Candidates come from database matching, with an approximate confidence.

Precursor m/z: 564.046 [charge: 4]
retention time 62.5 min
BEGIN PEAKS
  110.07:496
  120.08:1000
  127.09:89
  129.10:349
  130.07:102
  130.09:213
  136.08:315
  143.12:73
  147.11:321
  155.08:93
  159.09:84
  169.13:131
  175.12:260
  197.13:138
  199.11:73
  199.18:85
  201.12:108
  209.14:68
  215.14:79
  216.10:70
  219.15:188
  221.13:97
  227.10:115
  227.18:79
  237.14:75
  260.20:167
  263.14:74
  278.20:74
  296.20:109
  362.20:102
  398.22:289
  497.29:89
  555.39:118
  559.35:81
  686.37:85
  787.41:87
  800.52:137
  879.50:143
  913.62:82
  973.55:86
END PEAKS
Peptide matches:
- FLHVPDTFEGHFDGVPVVLK [0.90]
Modified residues: none; Elemental formula: C108H157N25O28; Matched intensity: 57%; Bonds covered: 5 of 19; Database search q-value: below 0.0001
Ion assignments:
120.08: imm. F
110.07: imm. H
129.10: y1-H2O
147.11: y1
398.22: b3
130.09: y1-NH3
260.20: y2
197.13: VP internal
169.13: VP-CO internal
555.39: y5
296.20: VPV internal
497.29: b4
237.14: HV internal
278.20: y5 2+
209.14: HV-CO internal

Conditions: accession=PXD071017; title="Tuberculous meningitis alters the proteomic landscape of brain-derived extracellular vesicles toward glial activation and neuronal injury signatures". The material is from Oryctolagus cuniculus. Recorded for this sample: material: brain-derived extracellular vesicles. The digest was prepared with trypsin. Acquisition instrument: Orbitrap Exploris 240.